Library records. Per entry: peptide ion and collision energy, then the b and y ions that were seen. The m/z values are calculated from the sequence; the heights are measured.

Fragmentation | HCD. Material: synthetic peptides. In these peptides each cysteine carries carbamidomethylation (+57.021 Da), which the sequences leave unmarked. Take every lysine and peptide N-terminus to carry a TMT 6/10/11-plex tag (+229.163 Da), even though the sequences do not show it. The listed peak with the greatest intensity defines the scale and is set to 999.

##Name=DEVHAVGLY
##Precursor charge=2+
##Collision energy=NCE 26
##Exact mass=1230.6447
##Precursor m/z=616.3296
n;M/Z;height;ion
1;182.081;30;y1
2;295.165;30;y2
3;352.187;20;y3
4;355.687;310;b4^2
5;391.206;579;b5^2
6;440.740;350;b6^2
7;451.255;40;y4
8;469.251;999;b7^2
9;474.240;30;b2
10;522.292;20;y5
11;525.793;320;b8^2
12;573.308;80;b3
13;659.351;20;y6
14;710.367;120;b4
15;781.404;130;b5
16;880.473;50;b6
17;937.494;20;b7

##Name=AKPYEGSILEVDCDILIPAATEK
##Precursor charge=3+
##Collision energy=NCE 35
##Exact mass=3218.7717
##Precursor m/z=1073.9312
n;M/Z;height;ion
1;301.207;40;b1
2;329.736;20;b2^2
3;376.276;190;y1
4;423.250;60;y6^2
5;505.318;70;y2
6;524.316;40;b5^2
7;552.826;20;b6^2
8;596.342;160;b7^2
9;606.366;110;y3
10;652.884;200;b8^2
11;658.465;100;b2
12;677.403;100;y4
13;709.426;210;b9^2
14;748.440;70;y5
15;773.948;450;b10^2
16;823.482;140;b11^2
17;845.493;999;y6
18;880.995;200;b12^2
19;918.581;20;b4
20;958.577;140;y7
21;961.011;30;b13^2
22;1018.524;699;b14^2
23;1047.624;40;b5
24;1071.661;100;y8
25;1075.066;130;b15^2
26;1131.608;70;b16^2
27;1191.677;50;b7
28;1299.772;20;y10
29;1304.761;60;b8
30;1417.846;60;b9
31;1459.803;20;y11
32;1546.888;70;b10
33;1574.830;20;y12
34;1760.984;30;b12

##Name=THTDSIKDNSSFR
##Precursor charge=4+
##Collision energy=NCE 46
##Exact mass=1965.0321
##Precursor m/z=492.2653
n;M/Z;height;ion
1;175.119;839;y1
2;234.642;519;b2^2
3;285.166;170;b3^2
4;322.187;160;y2
5;331.218;999;b1
6;342.679;330;b4^2
7;386.195;150;b5^2
8;409.219;120;y3
9;468.277;599;b2
10;496.251;220;y4
11;541.793;150;y7^2
12;569.324;50;b3
13;598.335;50;y8^2
14;610.294;619;y5
15;641.851;110;y9^2
16;684.351;210;b4
17;699.365;50;y10^2
18;725.321;260;y6
19;771.383;90;b5

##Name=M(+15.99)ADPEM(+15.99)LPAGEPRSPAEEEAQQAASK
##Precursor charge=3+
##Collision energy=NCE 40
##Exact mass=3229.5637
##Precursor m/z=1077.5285
n;M/Z;height;ion
1;376.276;833;y1
2;377.206;272;b1
3;448.243;106;b2
4;463.308;969;y2
5;534.345;666;y3
6;563.270;741;b3
7;605.382;666;y4
8;733.441;379;y5
9;789.365;121;b5
10;861.499;212;y6
11;872.416;197;b14^2
12;914.474;999;y15^2
13;932.536;348;y7
14;936.400;61;b6
15;1007.506;121;y17^2
16;1043.024;91;y18^2
17;1049.484;30;b7
18;1061.579;212;y8
19;1091.551;484;y19^2
20;1148.093;76;y20^2
21;1190.621;333;y9
22;1286.132;61;y22^2
23;1319.664;76;y10
24;1334.658;45;y23^2
25;1487.754;182;y12
26;1574.786;61;y13

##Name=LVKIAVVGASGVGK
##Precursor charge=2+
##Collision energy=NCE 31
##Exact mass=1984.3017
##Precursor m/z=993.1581
n;M/Z;height;ion
1;343.254;310;b1
2;376.276;400;y1
3;433.297;569;y2
4;442.323;320;b2
5;589.387;260;y4
6;655.452;50;b9^2
7;676.419;330;y5
8;727.479;80;b11^2
9;747.456;140;y6
10;772.500;300;y12^2
11;777.013;120;b12^2
12;799.581;609;b3
13;804.478;999;y7
14;822.035;340;y13^2
15;903.546;679;y8
16;912.665;559;b4
17;1002.615;360;y9
18;1073.652;629;y10
19;1082.770;579;b6
20;1181.839;819;b7
21;1186.736;360;y11
22;1238.860;150;b8
23;1309.897;190;b9
24;1396.929;140;b10
25;1543.994;120;y12
26;1553.019;200;b12
27;1643.062;90;y13

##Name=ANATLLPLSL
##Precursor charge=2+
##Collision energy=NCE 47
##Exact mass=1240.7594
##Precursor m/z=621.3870
n;M/Z;height;ion
1;132.102;80;y1
2;219.134;140;y2
3;301.207;130;b1
4;332.218;10;y3
5;415.250;220;b2
6;429.271;30;y4
7;486.287;390;b3
8;587.335;999;b4
9;700.419;509;b5
10;813.503;100;b6

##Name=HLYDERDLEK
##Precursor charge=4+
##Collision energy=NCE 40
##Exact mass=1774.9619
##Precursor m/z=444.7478
n;M/Z;height;ion
1;184.118;150;b1^2
2;240.660;20;b2^2
3;367.229;999;b1
4;376.276;260;y1
5;379.705;40;b4^2
6;386.863;40;b7^3
7;445.269;170;y5^2
8;480.313;230;b2
9;505.318;140;y2
10;509.790;579;y6^2
11;567.304;330;y7^2
12;579.791;60;b7^2
13;618.402;70;y3
14;648.835;240;y8^2
15;700.854;10;b9^2
16;705.377;30;y9^2
17;733.429;70;y4

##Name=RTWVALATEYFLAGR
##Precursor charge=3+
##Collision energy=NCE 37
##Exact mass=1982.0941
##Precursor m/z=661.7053
n;M/Z;height;ion
1;175.119;270;y1
2;193.639;30;b1^2
3;232.140;100;y2
4;244.163;60;b2^2
5;303.178;280;y3
6;337.203;150;b3^2
7;363.700;20;y6^2
8;386.737;280;b4^2
9;416.262;430;y4
10;422.256;999;b5^2
11;478.798;939;b6^2
12;514.316;799;b7^2
13;563.330;599;y5
14;564.840;310;b8^2
15;629.361;869;b9^2
16;673.398;50;b3
17;710.893;450;b10^2
18;726.393;869;y6
19;772.467;100;b4
20;784.427;200;b11^2
21;840.969;60;b12^2
22;843.504;340;b5
23;855.436;410;y7
24;876.488;30;b13^2
25;904.998;30;b14^2
26;956.484;490;y8
27;1027.521;460;y9
28;1128.673;20;b8
29;1140.605;130;y10
30;1211.642;100;y11
31;1257.715;70;b9
32;1310.710;30;y12

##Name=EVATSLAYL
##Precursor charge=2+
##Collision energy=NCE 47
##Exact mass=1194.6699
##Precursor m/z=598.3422
n;M/Z;height;ion
1;132.102;90;y1
2;295.165;160;y2
3;359.213;899;b1
4;458.281;889;b2
5;529.318;729;b3
6;630.366;759;b4
7;717.398;999;b5
8;830.482;160;b6
9;901.519;50;b7

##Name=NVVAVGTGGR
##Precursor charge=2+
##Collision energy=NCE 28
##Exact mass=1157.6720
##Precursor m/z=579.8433
n;M/Z;height;ion
1;175.119;420;y1
2;289.162;70;y3
3;344.213;809;b1
4;390.210;60;y4
5;443.282;989;b2
6;447.231;350;y5
7;542.350;749;b3
8;546.299;310;y6
9;613.387;879;b4
10;617.337;749;y7
11;712.456;699;b5
12;716.405;999;y8
13;769.477;240;b6
14;815.473;529;y9
15;870.525;220;b7
16;927.546;70;b8
17;984.568;210;b9

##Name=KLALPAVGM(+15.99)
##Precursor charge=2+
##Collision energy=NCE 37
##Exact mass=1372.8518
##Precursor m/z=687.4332
n;M/Z;height;ion
1;166.053;130;y1
2;223.075;180;y2
3;322.143;50;y3
4;442.820;739;b4^2
5;490.233;100;y5
6;491.347;190;b5^2
7;526.865;999;b6^2
8;576.399;240;b7^2
9;587.428;120;b1
10;604.910;120;b8^2
11;700.512;120;b2
12;771.549;330;b3
13;884.633;350;b4
14;981.686;10;b5
15;1052.723;140;b6
16;1151.792;40;b7
17;1208.813;20;b8

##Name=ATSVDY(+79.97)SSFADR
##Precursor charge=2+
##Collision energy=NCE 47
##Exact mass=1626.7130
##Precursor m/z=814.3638
n;M/Z;height;ion
1;175.119;999;y1
2;290.146;90;y2
3;301.207;360;b1
4;361.183;100;y3
5;402.255;200;b2
6;489.287;320;b3
7;508.251;90;y4
8;588.355;110;b4
9;595.283;50;y5
10;682.315;40;y6
11;703.382;480;b5
12;925.345;70;y7
13;946.412;30;b6
14;1033.444;10;b7

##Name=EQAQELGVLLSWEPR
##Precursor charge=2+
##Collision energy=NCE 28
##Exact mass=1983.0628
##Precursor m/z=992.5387
n;M/Z;height;ion
1;175.119;100;y1
2;272.172;999;y2
3;359.213;360;b1
4;401.214;60;y3
5;487.271;320;b2
6;558.308;200;b3
7;587.294;60;y4
8;674.326;180;y5
9;686.367;240;b4
10;787.410;190;y6
11;815.410;410;b5
12;900.494;200;y7
13;928.494;280;b6
14;985.515;240;b7
15;999.562;50;y8
16;1056.584;330;y9
17;1084.584;390;b8
18;1169.668;270;y10
19;1197.668;260;b9
20;1298.710;170;y11
21;1310.752;210;b10
22;1397.784;100;b11
23;1426.769;180;y12
24;1497.806;200;y13
25;1583.863;20;b12
26;1625.865;170;y14
27;1712.906;210;b13
28;1809.958;30;b14

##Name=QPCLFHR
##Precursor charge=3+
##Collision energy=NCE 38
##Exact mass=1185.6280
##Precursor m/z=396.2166
n;M/Z;height;ion
1;120.081;150;F immonium
2;156.593;40;y2^2
3;175.119;440;y1
4;230.127;30;y3^2
5;312.178;200;y2
6;358.229;999;b1
7;455.282;70;b2
8;459.246;320;y3
9;572.330;140;y4
10;615.312;110;b3
11;728.396;10;b4
12;732.361;40;y5
13;829.414;10;y6